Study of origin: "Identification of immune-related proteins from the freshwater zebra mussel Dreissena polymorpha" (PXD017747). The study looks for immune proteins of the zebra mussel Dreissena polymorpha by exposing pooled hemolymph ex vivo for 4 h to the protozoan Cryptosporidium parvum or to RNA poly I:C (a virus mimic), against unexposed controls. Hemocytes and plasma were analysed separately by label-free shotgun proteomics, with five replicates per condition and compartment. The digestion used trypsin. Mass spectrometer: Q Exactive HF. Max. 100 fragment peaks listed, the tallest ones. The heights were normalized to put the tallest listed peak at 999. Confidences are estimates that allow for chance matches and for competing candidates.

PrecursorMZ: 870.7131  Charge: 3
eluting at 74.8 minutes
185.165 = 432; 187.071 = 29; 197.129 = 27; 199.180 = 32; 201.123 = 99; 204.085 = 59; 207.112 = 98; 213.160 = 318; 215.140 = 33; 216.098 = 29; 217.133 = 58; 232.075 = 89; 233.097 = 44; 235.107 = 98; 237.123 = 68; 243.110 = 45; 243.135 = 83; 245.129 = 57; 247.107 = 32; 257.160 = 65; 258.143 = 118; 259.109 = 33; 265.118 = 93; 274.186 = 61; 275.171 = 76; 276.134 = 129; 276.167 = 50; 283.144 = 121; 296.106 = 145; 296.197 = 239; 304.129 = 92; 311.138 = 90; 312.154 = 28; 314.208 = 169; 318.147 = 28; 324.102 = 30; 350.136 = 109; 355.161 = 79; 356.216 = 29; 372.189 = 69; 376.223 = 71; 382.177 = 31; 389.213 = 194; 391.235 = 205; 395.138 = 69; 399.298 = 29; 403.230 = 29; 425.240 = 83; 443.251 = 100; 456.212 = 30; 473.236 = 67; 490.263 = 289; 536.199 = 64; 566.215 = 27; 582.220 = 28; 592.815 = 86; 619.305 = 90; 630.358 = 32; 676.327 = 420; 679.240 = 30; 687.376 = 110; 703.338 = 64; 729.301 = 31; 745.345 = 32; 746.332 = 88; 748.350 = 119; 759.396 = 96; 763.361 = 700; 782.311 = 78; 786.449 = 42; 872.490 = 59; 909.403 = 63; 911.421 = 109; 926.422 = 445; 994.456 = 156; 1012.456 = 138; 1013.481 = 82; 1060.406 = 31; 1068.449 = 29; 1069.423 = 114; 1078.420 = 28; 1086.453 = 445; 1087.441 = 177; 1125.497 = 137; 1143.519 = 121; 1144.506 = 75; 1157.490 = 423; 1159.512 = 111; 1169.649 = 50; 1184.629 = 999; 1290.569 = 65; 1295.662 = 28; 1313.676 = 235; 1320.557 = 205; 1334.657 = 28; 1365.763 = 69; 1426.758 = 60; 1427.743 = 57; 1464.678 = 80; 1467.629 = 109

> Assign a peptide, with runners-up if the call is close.
VIYADGEYTMFYAC[Carbamidomethyl]YSGETNQK
Chance of being right: 0.99

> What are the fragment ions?
185.17: a2
187.07: int. AD
207.11: int. YA-CO
213.16: b2
216.10: int. TN
232.08: int. AC[Carbamidomethyl]
233.10: int. TM
235.11: int. YA
237.12: y4-NH3++
243.11: int. NQ
247.11: int. YT-H2O
257.16: y2-H2O
258.14: y2-NH3
265.12: int. YT
275.17: y2
283.14: int. FY-CO
296.11: int. C[Carbamidomethyl]Y-CO
311.14: int. FY
324.10: int. C[Carbamidomethyl]Y
350.14: int. YAD
372.19: y3-NH3
376.22: b3
382.18: y7++
389.21: y3
395.14: int. YAC[Carbamidomethyl]
473.24: y4-NH3
490.26: y4
619.31: b6
676.33: y6
745.35: y7-H2O
746.33: y7-NH3
748.35: b7
763.36: y7
909.40: y8-NH3
911.42: b8
926.42: y8
994.46: b9-H2O
1012.46: b9
1068.45: y9-H2O
1069.42: y9-NH3
1086.45: y9
1125.50: b10-H2O
1143.52: b10
1157.49: y10
1290.57: b11
1320.56: y11
1467.63: y12

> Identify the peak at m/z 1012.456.
The identity of the m/z 1012.456 peak is b9: the first 9 residues (VIYADGEYT), charge 1+.

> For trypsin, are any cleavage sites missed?
No missed sites.